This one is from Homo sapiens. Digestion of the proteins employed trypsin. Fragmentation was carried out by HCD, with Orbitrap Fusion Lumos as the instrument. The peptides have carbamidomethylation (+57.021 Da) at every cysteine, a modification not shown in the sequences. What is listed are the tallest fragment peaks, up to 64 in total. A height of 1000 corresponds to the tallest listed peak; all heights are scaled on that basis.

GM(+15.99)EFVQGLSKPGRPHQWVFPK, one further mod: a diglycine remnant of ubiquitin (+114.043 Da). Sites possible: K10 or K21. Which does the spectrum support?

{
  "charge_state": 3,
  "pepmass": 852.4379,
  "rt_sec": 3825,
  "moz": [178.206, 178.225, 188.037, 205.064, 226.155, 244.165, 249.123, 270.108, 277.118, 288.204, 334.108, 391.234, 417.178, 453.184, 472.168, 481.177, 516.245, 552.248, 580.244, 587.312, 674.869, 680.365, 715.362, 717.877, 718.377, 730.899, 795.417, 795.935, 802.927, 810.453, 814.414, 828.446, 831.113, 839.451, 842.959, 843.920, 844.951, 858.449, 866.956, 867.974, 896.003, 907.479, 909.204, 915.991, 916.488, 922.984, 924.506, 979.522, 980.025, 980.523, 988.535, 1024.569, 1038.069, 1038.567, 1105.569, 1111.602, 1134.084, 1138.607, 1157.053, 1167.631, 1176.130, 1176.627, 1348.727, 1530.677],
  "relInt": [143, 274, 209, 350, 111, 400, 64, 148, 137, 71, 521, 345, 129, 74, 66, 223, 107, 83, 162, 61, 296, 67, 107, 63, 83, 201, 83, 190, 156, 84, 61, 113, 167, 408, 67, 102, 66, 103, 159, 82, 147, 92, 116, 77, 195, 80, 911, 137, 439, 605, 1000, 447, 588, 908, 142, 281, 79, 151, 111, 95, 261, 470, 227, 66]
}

The modified residue is K10: GM(+15.99)EFVQGLSK(+114.04)PGRPHQWVFPK. Looking at y2 at 244.165, y3 at 391.234 and y11^2 at 674.869, the match is with K10, not with K21.

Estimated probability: 99%
Explained peaks: b2 = 205.064 | y2-18 = 226.155 | y2 = 244.165 | internal EF-28 = 249.123 | b3-64 = 270.108 | internal EF = 277.118 | b3 = 334.108 | y3 = 391.234 | b4-64 = 417.178 | a4 = 453.184 | b4 = 481.177 | b5-64 = 516.245 | a5 = 552.248 | b5 = 580.244 | y11^2 = 674.869 | y12^2 = 795.935 | b8-64 = 814.414 | y13^2 = 839.451 | y14^2 = 896.003 | y15-17^2 = 915.991 | y15^2 = 924.506 | y16-18^2 = 979.522 | y16-17^2 = 980.025 | y16-17^2 13C = 980.523 | y16^2 = 988.535 | y17^2 = 1038.069 | y17^2 13C = 1038.567 | y18^2 = 1111.602 | y19^2 = 1176.130 | y19^2 13C = 1176.627 | y11 = 1348.727